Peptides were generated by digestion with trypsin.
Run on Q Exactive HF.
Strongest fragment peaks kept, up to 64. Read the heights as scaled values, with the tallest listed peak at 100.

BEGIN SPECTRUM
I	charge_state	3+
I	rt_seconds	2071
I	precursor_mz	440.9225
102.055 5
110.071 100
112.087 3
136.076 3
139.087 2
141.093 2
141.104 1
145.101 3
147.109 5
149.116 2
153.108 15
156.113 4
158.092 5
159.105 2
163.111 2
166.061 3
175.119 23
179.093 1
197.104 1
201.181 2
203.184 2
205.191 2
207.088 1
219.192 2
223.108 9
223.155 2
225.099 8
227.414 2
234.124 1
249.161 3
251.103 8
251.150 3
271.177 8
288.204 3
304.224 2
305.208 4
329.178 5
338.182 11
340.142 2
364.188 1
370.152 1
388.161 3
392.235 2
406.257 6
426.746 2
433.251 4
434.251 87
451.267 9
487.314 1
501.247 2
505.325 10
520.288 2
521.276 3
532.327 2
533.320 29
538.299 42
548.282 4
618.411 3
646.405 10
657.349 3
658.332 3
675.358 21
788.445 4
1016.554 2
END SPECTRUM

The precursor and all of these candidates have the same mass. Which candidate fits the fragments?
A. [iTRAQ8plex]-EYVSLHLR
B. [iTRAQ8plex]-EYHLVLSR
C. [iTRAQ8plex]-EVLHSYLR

C
Matches (b and y ions) = 3 for A, 2 for B and 11 for C.

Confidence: 0.99
Interpreted peaks: 175.119 y(1) +R; 288.204 y(2) +L; 451.267 y(3) +Y; 538.299 y(4) +S; 675.358 y(5) +H; 338.182 y(5)²⁺; 788.445 y(6) +L; 434.251 b(1) +[iTRAQ8plex]-E; 533.320 b(2) +V; 646.405 b(3) +L; 392.235 b(4)²⁺ +H; 158.092 y(1)-NH3; 271.177 y(2)-NH3; 520.288 y(4)-H2O; 521.276 y(4)-NH3; 657.349 y(5)-H2O; 658.332 y(5)-NH3; 329.178 y(5)-H2O²⁺; 426.746 b(5)-H2O²⁺; 406.257 a(1); 505.325 a(2); 618.411 a(3); 197.104 int HS-CO; 207.088 int HS-H2O; 223.108 int SY-CO; 223.155 int LH-CO; 225.099 int HS; 251.103 int SY; 251.150 int LH; 364.188 int SYL; 370.152 int HSY-H2O; 388.161 int HSY; 501.247 int LHSY; 102.055 immonium E; 110.071 immonium H; 112.087 immonium R-NH3; 136.076 immonium Y